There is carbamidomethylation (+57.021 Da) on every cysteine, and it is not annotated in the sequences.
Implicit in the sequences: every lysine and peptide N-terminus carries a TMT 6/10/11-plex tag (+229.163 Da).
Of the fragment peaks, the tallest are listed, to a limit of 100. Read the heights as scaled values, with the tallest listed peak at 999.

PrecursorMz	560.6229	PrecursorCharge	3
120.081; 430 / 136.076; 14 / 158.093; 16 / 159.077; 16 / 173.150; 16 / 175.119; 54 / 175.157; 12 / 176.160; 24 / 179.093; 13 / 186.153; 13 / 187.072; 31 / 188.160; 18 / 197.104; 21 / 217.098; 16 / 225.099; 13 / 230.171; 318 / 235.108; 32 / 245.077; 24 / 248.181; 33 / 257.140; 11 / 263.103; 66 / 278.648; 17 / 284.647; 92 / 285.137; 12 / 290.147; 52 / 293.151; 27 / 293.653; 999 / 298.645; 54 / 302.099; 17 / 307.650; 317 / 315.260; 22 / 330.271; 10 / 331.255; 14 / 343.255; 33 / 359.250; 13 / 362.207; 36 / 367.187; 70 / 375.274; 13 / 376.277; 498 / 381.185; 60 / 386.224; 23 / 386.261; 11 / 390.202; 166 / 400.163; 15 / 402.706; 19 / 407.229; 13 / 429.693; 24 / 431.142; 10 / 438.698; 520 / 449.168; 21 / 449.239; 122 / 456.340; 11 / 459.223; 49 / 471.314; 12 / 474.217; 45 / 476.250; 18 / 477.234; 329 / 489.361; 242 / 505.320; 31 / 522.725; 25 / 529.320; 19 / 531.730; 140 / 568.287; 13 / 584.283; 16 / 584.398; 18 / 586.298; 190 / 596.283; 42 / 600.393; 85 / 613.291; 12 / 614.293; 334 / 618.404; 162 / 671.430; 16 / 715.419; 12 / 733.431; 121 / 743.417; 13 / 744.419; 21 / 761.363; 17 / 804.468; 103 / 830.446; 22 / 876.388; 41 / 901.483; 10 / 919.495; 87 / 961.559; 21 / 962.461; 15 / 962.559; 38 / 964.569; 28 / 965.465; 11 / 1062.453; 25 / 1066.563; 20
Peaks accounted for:
imm(F) 120.081
int DA-28 159.077
int DA 187.072
int SH-28 197.104
int SH 225.099
intact tag 230.171
int FD-28 235.108
int DE 245.077
int HF-28 257.140
int FD 263.103
int HF 285.137
b3-18^2 298.645
int DAD 302.099
b3^2 307.650
y1-17 359.250
a1 362.207
y1 376.277
b4^2 381.185
b1 390.202
int HFD 400.163
b5-18^2 429.693
int DADE 431.142
b5^2 438.698
int FDAD 449.168
a2 449.239
b2-18 459.223
b6^2 474.217
b2 477.234
y2 489.361
b7-18^2 522.725
b7^2 531.730
a3 586.298
b3-18 596.283
y3-18 600.393
b3 614.293
y3 618.404
y4-18 715.419
y4 733.431
b4 761.363
y5 804.468
b5 876.388
y6-18 901.483
y6 919.495
b7 1062.453
y7 1066.563
Sequences that fit: {"CSHFDADEIK": 0.99}
Modifications: only the fixed ones
Chemical formula: C67[13C]8H116N16[15N]2O23S
Calculated monoisotopic mass: 1678.8391 Da
Explained intensity: 71%
Backbone bonds with an ion: 9 of 9
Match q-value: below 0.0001
From protein: Calcineurin subunit B type 1 (Ppp3r1, Q63810)
Position in protein: 12-21

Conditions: The sample is from Mus musculus. Recorded for this sample: material: spinal cord, Triton X-100 insoluble fraction; extract: 0.5% Triton X-100 insoluble fraction. The enzyme used for digestion was trypsin. Run on Orbitrap Fusion Lumos.